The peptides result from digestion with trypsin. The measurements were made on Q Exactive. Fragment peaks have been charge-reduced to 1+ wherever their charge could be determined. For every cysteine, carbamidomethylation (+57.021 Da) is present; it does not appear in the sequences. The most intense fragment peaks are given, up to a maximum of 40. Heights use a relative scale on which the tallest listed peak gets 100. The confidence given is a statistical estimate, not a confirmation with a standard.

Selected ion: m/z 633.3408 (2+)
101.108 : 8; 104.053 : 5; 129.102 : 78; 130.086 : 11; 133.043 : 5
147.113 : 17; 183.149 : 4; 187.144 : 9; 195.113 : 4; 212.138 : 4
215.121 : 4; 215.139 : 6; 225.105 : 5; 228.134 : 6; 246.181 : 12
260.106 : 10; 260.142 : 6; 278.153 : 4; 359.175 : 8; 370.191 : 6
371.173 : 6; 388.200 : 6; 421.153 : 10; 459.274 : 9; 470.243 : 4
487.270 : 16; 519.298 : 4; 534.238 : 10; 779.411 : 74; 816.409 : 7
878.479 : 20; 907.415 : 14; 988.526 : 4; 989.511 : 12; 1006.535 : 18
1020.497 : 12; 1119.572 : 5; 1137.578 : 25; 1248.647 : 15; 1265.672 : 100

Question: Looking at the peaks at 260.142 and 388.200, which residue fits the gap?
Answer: The gap is 128.058, which matches glutamine (Q), residue mass 128.059.

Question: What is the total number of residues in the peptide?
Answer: Number of residues: 10.

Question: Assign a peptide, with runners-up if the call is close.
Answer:
- KMQVPYCIVK: 0.99

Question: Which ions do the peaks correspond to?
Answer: 101.108 is a1; 104.053 is immonium M; 129.102 is y1-H2O; 130.086 is y1-NH3; 133.043 is immonium C(cam); 147.113 is y1; 228.134 is int. QV; 246.181 is y2; 260.106 is int. MQ; 260.142 is b2; 359.175 is int. MQV; 370.191 is b3-H2O; 371.173 is b3-NH3; 388.200 is b3; 421.153 is int. PYC; 459.274 is a4; 470.243 is b4-NH3; 487.270 is b4; 519.298 is y4; 534.238 is int. PYCI; 779.411 is y6; 878.479 is y7; 907.415 is b7; 989.511 is y8-NH3; 1006.535 is y8; 1020.497 is b8; 1119.572 is b9; 1137.578 is y9; 1265.672 is precursor

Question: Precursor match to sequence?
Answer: Computed m/z 633.3409, giving -0.1 ppm error.

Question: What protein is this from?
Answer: 60S ribosomal protein L7a (NEMVEDRAFT_v1g236492, A7RN14), residues 176 to 185.

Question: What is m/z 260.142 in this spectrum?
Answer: It is b2 at m/z 260.142: the first 2 residues (KM), charge 1+.